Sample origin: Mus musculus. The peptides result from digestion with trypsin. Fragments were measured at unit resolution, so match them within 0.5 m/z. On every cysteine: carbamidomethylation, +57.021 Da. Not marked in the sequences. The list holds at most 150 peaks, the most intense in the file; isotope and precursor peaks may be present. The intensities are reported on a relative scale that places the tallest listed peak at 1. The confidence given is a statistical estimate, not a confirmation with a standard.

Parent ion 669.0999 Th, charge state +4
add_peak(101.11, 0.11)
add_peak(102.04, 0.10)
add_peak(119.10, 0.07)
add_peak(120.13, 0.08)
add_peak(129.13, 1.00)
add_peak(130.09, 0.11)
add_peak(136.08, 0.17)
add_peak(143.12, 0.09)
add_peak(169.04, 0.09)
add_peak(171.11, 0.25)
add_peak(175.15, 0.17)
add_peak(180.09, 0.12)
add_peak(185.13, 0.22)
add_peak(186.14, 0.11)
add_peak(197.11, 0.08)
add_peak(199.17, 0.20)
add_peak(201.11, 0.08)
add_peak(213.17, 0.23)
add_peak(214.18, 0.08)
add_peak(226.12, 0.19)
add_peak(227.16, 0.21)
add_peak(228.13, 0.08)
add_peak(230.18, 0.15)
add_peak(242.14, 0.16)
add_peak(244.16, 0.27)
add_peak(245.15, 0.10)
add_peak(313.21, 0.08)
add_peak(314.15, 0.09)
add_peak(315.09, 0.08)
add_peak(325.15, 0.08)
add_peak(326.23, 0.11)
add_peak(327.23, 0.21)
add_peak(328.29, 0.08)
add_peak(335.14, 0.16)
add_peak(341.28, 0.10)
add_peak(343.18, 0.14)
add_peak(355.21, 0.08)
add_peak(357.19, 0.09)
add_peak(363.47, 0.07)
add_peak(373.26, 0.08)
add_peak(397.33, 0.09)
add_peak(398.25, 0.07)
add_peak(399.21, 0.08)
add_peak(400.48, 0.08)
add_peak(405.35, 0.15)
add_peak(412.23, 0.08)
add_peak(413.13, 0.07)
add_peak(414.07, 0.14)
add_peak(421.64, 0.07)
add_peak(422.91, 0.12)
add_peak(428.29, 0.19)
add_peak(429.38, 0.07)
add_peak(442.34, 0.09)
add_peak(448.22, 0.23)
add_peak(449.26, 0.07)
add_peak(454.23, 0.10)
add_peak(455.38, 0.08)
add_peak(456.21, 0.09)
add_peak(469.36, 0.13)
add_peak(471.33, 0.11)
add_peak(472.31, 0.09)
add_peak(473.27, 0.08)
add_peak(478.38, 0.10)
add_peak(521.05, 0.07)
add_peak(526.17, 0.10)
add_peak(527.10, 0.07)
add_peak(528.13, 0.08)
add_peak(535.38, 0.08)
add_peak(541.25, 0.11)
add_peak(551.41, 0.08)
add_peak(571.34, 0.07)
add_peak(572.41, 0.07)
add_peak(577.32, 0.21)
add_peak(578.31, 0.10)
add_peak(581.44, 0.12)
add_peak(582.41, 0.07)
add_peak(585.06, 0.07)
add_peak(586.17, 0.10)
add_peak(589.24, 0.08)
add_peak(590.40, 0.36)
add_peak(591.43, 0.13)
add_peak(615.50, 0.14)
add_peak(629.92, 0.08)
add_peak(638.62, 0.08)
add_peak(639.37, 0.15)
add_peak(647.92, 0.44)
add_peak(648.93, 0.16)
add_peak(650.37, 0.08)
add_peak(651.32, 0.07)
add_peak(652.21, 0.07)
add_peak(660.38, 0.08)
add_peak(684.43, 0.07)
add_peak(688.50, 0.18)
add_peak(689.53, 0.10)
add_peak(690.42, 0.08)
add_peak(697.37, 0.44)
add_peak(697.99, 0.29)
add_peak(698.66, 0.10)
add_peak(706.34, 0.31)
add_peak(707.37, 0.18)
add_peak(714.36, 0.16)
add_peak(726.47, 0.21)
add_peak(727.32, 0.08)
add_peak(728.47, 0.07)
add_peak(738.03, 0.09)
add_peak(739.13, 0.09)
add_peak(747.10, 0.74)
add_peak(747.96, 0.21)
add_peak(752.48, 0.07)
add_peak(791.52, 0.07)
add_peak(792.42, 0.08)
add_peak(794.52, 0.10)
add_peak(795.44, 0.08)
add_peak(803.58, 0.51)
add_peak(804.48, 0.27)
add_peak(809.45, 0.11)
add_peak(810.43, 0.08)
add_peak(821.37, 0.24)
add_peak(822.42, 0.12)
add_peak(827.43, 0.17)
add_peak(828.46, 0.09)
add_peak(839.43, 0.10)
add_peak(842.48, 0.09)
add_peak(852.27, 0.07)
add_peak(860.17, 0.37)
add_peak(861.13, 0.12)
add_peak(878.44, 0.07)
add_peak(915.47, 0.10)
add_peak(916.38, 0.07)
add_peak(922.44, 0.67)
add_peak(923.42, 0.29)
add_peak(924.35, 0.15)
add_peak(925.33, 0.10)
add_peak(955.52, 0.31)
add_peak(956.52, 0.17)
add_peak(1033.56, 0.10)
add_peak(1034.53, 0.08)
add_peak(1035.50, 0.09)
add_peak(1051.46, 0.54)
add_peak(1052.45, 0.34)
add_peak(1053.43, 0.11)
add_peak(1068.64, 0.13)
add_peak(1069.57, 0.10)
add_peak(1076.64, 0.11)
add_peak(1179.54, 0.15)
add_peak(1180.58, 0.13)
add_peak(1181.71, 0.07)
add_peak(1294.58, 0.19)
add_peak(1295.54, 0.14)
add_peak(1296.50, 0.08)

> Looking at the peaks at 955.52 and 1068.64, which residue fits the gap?
Taking the difference yields 113.12, in agreement with leucine or isoleucine (L/I), residue mass 113.08.

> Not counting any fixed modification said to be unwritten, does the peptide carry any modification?
No modifications to list.

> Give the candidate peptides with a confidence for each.
IKAVEGQTQLLVVDKETDEELCR
Chance of being right: 99%
Other possibilities: none

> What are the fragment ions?
y12++ = 747.10; y7 = 922.44; y8 = 1051.46; y13++ = 803.58; y10++ = 647.92; y11++ = 697.37; y14++ = 860.17; y9++ = 590.40; y8 isotope = 1052.45; b9 = 955.52; y5 = 706.34; y7 isotope = 923.42; y6 = 821.37; y3 = 448.22; b7 = 726.47; y4 = 577.32; y10 = 1294.58; y5 isotope = 707.37; b9 isotope = 956.52; b8 = 827.43; y1 = 175.15; b2 = 242.14; y2 = 335.14; y9 = 1179.54; y10 isotope = 1295.54; y9 isotope = 1180.58; b10 = 1068.64; y6 isotope = 822.42; b8-H2O = 809.45; b10 isotope = 1069.57; b9++ = 478.38; y4 isotope = 578.31; b8 isotope = 828.46; b3 = 313.21; b7 isotope = 727.32; b4 = 412.23; y3 isotope = 449.26

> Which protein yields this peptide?
Na(+)/H(+) exchange regulatory cofactor NHE-RF2 (Nherf2, Q9JHL1), residues 76 to 98.